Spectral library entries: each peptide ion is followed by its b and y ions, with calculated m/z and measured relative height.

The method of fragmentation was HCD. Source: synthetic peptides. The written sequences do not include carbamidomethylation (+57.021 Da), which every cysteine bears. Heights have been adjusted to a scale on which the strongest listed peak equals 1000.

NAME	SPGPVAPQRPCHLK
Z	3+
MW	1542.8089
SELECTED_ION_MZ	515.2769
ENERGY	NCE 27
> 147.1128 [41] (y1)
> 185.0921 [193] (b2)
> 242.1135 [99] (b3)
> 260.1969 [34] (y2)
> 327.6732 [3] (y5++)
> 397.2558 [4] (y3)
> 438.2347 [3] (b5)
> 469.7531 [3] (y7++)
> 509.2718 [175] (b6)
> 518.2795 [231] (y8++)
> 553.7980 [276] (y9++)
> 603.3322 [225] (y10++)
> 642.8170 [49] (b12++)
> 651.8586 [428] (y11++)
> 654.3392 [18] (y5)
> 680.3693 [1000] (y12++)
> 699.3589 [38] (b13++)
> 728.8957 [46] (y13++)
> 1035.5516 [41] (y8)
> 1106.5887 [10] (y9)

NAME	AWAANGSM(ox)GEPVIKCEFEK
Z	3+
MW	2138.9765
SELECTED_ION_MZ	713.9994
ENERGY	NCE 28
> 147.1128 [145] (y1)
> 258.1237 [801] (b2)
> 329.1608 [322] (b3)
> 575.3022 [63] (y9++)
> 668.3343 [67] (y11++)
> 712.2971 [65] (y5)
> 714.8506 [682] (b14++)
> 785.3680 [61] (y13++)
> 813.8787 [327] (y14++)
> 840.3920 [218] (y6)
> 870.9002 [344] (y15++)
> 906.4188 [553] (y16++)
> 941.9373 [1000] (y17++)
> 953.4761 [64] (y7)
> 1149.5973 [353] (y9)

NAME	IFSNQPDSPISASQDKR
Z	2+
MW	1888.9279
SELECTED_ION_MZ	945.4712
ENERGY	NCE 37
> 175.1190 [288] (y1)
> 261.1598 [316] (b2)
> 303.2139 [856] (y2)
> 348.1918 [87] (b3)
> 418.2408 [43] (y3)
> 452.7460 [22] (y8++)
> 462.2347 [90] (b4)
> 501.2724 [38] (y9++)
> 544.7884 [57] (y10++)
> 546.2994 [44] (y4)
> 590.2933 [81] (b5)
> 633.3315 [156] (y5)
> 650.8282 [53] (y12++)
> 704.3686 [125] (y6)
> 791.4006 [370] (y7)
> 889.4050 [16] (b8)
> 904.4847 [64] (y8)
> 1001.5374 [533] (y9)
> 1088.5695 [614] (y10)
> 1186.5739 [37] (b11)
> 1203.5964 [118] (y11)
> 1300.6492 [1000] (y12)
> 1428.7078 [21] (y13)
> 1629.7827 [49] (y15)

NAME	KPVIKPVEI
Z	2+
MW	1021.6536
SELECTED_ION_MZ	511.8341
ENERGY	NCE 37
> 132.1019 [259] (y1)
> 226.1550 [254] (b2)
> 261.1445 [185] (y2)
> 325.2234 [418] (b3)
> 332.2312 [56] (b6++)
> 360.2129 [41] (y3)
> 381.7654 [57] (b7++)
> 438.3075 [909] (b4)
> 446.2867 [95] (b8++)
> 447.7866 [192] (y8++)
> 457.2657 [1000] (y4)
> 566.4025 [219] (b5)
> 585.3607 [543] (y5)
> 663.4552 [33] (b6)
> 698.4447 [281] (y6)
> 762.5236 [139] (b7)
> 797.5131 [189] (y7)
> 891.5662 [74] (b8)
> 894.5659 [434] (y8)

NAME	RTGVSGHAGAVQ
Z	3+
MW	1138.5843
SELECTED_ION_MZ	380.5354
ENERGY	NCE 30
> 147.0764 [190] (y1)
> 246.1448 [7] (y2)
> 315.1775 [10] (b3)
> 348.1828 [388] (b7++)
> 383.7014 [247] (b8++)
> 412.2121 [1000] (b9++)
> 413.2143 [58] (y9++)
> 414.2459 [10] (b4)
> 447.7307 [434] (b10++)
> 497.2649 [14] (b11++)
> 501.2780 [9] (b5)
> 558.2994 [114] (b6)
> 695.3583 [34] (b7)
> 823.4169 [5] (b9)
> 894.4540 [15] (b10)

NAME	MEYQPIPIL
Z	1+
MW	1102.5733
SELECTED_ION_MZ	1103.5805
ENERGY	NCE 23
> 261.0904 [37] (b2)
> 342.2387 [221] (y3)
> 424.1537 [39] (b3)
> 552.2123 [318] (b4)
> 552.3755 [451] (y5)
> 649.2650 [137] (b5)
> 680.4341 [39] (y6)
> 762.3491 [1000] (b6)
> 843.4974 [29] (y7)
> 859.4019 [26] (b7)
> 972.4859 [181] (b8)

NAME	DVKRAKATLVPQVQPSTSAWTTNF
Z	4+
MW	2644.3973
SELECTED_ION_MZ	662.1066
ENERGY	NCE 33
> 166.0863 [456] (y1)
> 215.1026 [34] (b2)
> 280.1292 [184] (y2)
> 361.5609 [21] (b10+++)
> 381.1768 [61] (y3)
> 393.9118 [74] (b11+++)
> 436.5980 [108] (b12+++)
> 469.6208 [43] (b13+++)
> 482.2245 [20] (y4)
> 492.3035 [82] (b9++)
> 499.2987 [12] (b4)
> 512.3070 [32] (b14+++)
> 541.8376 [1000] (b10++)
> 570.3358 [14] (b5)
> 590.3641 [114] (b11++)
> 654.3933 [905] (b12++)
> 668.3038 [19] (y5)
> 698.4308 [20] (b6)
> 703.9276 [339] (b13++)
> 767.9568 [284] (b14++)
> 769.4679 [34] (b7)
> 983.5997 [30] (b9)
> 989.5576 [62] (b19++)
> 1082.6681 [214] (b10)
> 1111.5055 [69] (y10)

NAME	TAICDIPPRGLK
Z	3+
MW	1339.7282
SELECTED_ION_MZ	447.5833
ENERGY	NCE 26
> 147.1128 [59] (y1)
> 159.1128 [6] (y3++)
> 173.0921 [402] (b2)
> 286.1761 [51] (b3)
> 334.2161 [326] (y6++)
> 390.7581 [129] (y7++)
> 446.2068 [8] (b4)
> 448.2716 [88] (y8++)
> 473.3195 [10] (y4)
> 528.2869 [920] (y9++)
> 561.2337 [57] (b5)
> 570.3722 [147] (y5)
> 584.8290 [705] (y10++)
> 620.3475 [180] (y11++)
> 667.4250 [1000] (y6)
> 674.3178 [10] (b6)
> 780.5090 [148] (y7)
> 895.5359 [171] (y8)
> 1055.5667 [60] (y9)

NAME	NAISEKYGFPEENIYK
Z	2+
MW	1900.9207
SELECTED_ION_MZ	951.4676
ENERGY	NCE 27
> 147.1128 [205] (y1)
> 186.0873 [552] (b2)
> 299.1714 [832] (b3)
> 310.1761 [674] (y2)
> 386.2034 [175] (b4)
> 423.2602 [150] (y3)
> 515.2460 [129] (b5)
> 537.3031 [190] (y4)
> 643.3409 [126] (b6)
> 666.3457 [121] (y5)
> 683.3197 [71] (b12++)
> 694.3483 [116] (y11++)
> 740.3412 [134] (b13++)
> 796.8832 [97] (b14++)
> 802.3856 [420] (y13++)
> 806.4043 [476] (b7)
> 858.9276 [240] (y14++)
> 863.4258 [168] (b8)
> 892.4411 [1000] (y7)
> 894.4462 [85] (y15++)
> 1010.4942 [510] (b9)
> 1039.5095 [260] (y8)
> 1096.5310 [836] (y9)
> 1259.5942 [905] (y10)
> 1365.6321 [101] (b12)
> 1387.6892 [369] (y11)
> 1479.6750 [90] (b13)
> 1516.7318 [103] (y12)
> 1592.7592 [172] (b14)
> 1603.7639 [520] (y13)
> 1716.8479 [69] (y14)
> 1755.8224 [58] (b15)

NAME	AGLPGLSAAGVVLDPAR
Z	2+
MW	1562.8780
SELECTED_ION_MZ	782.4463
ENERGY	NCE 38
> 129.0659 [18] (b2)
> 175.1190 [289] (y1)
> 242.1499 [56] (b3)
> 343.2088 [1000] (y3)
> 396.2242 [38] (b5)
> 458.2358 [102] (y4)
> 509.3082 [22] (b6)
> 571.3198 [56] (y5)
> 661.8750 [36] (y14++)
> 670.3882 [103] (y6)
> 769.4567 [38] (y7)
> 826.4781 [226] (y8)
> 897.5153 [237] (y9)
> 968.5524 [139] (y10)
> 1055.5844 [298] (y11)
> 1168.6685 [64] (y12)
> 1225.6899 [105] (y13)
> 1322.7427 [102] (y14)